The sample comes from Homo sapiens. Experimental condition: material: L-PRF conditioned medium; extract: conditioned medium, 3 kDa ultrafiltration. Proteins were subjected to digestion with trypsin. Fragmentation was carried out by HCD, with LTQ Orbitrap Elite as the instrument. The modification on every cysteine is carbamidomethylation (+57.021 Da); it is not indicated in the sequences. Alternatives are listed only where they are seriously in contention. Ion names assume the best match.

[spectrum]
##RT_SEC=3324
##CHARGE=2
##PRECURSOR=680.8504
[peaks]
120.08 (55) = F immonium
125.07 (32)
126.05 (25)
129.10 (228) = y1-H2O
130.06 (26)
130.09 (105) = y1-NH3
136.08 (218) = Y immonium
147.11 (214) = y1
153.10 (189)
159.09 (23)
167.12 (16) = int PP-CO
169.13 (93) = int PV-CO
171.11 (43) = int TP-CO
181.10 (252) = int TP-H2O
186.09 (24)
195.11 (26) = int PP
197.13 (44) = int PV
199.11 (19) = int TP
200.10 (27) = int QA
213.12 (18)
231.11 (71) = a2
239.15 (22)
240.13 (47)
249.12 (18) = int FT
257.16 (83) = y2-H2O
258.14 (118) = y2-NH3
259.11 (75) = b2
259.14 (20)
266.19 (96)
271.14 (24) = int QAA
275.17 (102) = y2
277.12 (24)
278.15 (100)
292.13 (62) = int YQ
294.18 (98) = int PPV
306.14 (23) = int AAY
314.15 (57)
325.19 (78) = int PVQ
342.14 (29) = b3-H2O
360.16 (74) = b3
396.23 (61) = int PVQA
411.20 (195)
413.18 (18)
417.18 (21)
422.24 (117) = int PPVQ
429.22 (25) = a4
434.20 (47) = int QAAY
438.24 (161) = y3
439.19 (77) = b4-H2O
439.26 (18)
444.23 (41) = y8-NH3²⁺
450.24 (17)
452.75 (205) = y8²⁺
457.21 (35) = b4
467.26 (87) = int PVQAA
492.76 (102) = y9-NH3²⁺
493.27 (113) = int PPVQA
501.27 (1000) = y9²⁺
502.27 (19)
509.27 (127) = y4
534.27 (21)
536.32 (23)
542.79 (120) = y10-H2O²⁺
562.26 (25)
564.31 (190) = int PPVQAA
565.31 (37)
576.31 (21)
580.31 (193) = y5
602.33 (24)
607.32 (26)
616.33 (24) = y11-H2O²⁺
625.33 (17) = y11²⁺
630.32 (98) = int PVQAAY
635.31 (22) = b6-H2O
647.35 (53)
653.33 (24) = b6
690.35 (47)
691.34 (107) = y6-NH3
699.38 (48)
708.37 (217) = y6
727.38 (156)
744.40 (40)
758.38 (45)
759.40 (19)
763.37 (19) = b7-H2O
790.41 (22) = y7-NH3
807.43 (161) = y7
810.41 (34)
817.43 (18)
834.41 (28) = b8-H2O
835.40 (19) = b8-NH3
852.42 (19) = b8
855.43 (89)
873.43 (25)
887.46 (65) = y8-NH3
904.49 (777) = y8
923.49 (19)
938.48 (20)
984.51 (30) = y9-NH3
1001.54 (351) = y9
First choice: [Glu->pyro-Glu]-EFTPPVQAAYQK, 50%
Observed mass: 1359.686 Da